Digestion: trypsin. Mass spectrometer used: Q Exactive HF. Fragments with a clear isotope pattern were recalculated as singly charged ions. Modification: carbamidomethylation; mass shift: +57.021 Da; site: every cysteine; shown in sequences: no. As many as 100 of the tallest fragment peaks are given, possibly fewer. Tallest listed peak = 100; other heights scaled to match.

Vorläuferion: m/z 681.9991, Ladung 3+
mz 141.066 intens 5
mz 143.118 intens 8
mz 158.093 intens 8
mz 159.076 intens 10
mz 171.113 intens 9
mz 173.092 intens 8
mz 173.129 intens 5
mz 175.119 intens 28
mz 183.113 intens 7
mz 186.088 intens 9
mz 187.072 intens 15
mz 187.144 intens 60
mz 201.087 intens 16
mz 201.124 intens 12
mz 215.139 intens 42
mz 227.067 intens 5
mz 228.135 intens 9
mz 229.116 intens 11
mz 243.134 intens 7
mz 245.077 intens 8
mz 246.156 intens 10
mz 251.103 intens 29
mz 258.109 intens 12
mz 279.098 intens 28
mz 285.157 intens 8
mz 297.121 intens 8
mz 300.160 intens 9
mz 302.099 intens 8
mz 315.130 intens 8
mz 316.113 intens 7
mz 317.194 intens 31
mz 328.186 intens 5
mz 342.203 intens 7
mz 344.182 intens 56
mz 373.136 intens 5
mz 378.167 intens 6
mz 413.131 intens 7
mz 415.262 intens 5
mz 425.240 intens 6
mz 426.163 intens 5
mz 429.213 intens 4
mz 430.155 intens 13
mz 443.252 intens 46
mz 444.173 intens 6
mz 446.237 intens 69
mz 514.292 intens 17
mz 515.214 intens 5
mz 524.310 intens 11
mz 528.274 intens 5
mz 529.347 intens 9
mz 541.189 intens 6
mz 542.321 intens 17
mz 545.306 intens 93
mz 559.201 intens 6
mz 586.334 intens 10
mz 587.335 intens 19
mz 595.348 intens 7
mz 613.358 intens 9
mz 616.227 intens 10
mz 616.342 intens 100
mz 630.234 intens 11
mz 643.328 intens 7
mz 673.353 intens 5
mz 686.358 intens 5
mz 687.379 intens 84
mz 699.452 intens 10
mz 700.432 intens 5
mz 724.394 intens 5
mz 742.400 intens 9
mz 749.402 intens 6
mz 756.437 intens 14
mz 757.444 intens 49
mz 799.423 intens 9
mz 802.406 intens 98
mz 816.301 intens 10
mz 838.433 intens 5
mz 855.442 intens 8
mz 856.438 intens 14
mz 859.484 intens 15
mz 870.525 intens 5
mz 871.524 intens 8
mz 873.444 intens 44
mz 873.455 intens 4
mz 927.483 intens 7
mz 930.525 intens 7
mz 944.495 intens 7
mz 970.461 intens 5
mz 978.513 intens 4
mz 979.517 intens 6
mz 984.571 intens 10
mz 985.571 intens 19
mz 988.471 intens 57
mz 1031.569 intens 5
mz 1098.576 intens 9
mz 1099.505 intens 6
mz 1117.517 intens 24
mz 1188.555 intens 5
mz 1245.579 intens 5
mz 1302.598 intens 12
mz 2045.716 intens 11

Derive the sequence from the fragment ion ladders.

The precursor ion (m/z 681.9991, charge 3+) has a neutral mass of 2042.975 Da.

Start at 19.018 (water plus a proton) and follow the y series from the C-terminus:
y1 175.119: +156.101 = R
y2 246.156: +71.037 = A
y3 317.194: +71.038 = A
y4 446.237: +129.043 = E
y5 545.306: +99.069 = V
y6 616.342: +71.036 = A
y7 687.379: +71.037 = A
y8 802.406: +115.027 = D
y9 873.444: +71.038 = A
y10 988.471: +115.027 = D
y11 1117.517: +129.046 = E
y12 1188.555: +71.038 = A
y13 1245.579: +57.024 = G
y14 1302.598: +57.019 = G
Going from the last y ion to the whole peptide (MH+): 741.38 = unidentified residues

The b ions, taken from the N-terminus, build up from a proton (1.007):
b2 215.139: +214.132 = perhaps L/I + T (order unknown)
b3 344.182: +129.043 = E
b4 443.252: +99.070 = V
b5 542.321: +99.069 = V
b6 613.358: +71.037 = A
b7 742.400: +129.042 = E
b8 799.423: +57.023 = G
b9 856.438: +57.015 = G
b10 927.483: +71.045 = A

The steps fix {214.132}EVVAEGGAEDADAAVEAAR, where a mass stands for residues that they leave open.

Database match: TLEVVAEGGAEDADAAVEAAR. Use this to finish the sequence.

214.132 Da is TL, whose residues add up to 214.132.
The whole peptide comes to 2042.976 Da, against 2042.975 measured.

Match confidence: 0.99
Ion assignments: 175.119 y1, 246.156 y2, 317.194 y3, 446.237 y4, 545.306 y5, 616.342 y6, 687.379 y7, 802.406 y8, 873.444 y9, 988.471 y10, 1117.517 y11, 1188.555 y12, 1245.579 y13, 1302.598 y14, 215.139 b2, 344.182 b3, 443.252 b4, 542.321 b5, 613.358 b6, 742.400 b7, 799.423 b8, 856.438 b9, 927.483 b10, 158.093 y1-NH3, 429.213 y4-NH3, 528.274 y5-NH3, 300.160 y6-NH3++, 855.442 y9-H2O, 970.461 y10-H2O, 1099.505 y11-H2O, 425.240 b4-H2O, 524.310 b5-H2O, 595.348 b6-H2O, 724.394 b7-H2O, 838.433 b9-H2O, 187.144 a2, 143.118 internal VA-CO, 159.076 internal EG-CO, 171.113 internal VA, 173.092 internal AE-CO, 186.088 internal GGA, 187.072 internal EG, 201.087 internal AE, 227.067 internal ED-H2O, 243.134 internal LE, 245.077 internal ED, 258.109 internal AEG, 302.099 internal DAD, 315.130 internal AEGG, 316.113 internal AED, 328.186 internal EVV, 342.203 internal LEV, 373.136 internal GAED